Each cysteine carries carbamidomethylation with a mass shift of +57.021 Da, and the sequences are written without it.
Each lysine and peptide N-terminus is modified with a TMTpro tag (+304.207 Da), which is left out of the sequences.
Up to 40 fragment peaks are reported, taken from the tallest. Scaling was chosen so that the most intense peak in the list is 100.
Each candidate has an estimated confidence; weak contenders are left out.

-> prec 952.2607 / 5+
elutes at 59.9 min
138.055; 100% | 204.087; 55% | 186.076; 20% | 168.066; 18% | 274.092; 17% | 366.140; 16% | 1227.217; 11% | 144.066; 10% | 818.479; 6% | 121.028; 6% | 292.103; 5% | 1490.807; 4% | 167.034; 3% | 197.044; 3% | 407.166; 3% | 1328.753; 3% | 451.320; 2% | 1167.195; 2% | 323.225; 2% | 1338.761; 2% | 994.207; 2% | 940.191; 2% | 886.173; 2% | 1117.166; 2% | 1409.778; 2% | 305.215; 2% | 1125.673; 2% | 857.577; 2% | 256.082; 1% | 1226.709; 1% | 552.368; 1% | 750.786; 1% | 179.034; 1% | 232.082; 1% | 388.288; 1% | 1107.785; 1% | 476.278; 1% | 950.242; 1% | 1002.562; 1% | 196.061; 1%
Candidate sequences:
#1 LLQVVYLHSNNITK plus an N-glycan near 2507 Da; its composition is open - 0.90
Precursor neutral mass: 4756.267 Da
Peak assignments:
HexNAc fragment oxonium 138.055
HexNAc oxonium 204.087
HexNAc-H2O oxonium 186.076
HexNAc-2H2O oxonium 168.066
NeuAc-H2O oxonium 274.092
HexHexNAc oxonium 366.140
Y1(2+) 1227.217
HexNAc fragment oxonium 144.066
Y1(3+) 818.479
NeuAc oxonium 292.103
Y4(2+) 1490.807
Y2(2+) 1328.753
y1 451.320
Y4(3+) 994.207
Y3(3+) 940.191
Y2(3+) 886.173
Y3(2+) 1409.778
tag ion 305.215
Y0(2+) 1125.673
b5 857.577
y2 552.368
Y0(3+) 750.786

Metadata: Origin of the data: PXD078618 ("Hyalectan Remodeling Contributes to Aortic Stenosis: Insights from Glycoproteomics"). Sampled organism(s): Homo sapiens. Sample conditions: material: aortic valve leaflet; extract: guanidine HCl extract, glycopeptide enriched (HILIC-Z); multiplexed groups: control valve, noncalcified and calcified regions of diseased valve, pooled reference. Peptides were produced with trypsin as the protease. Instrument: Orbitrap Ascend (fragmentation by HCD).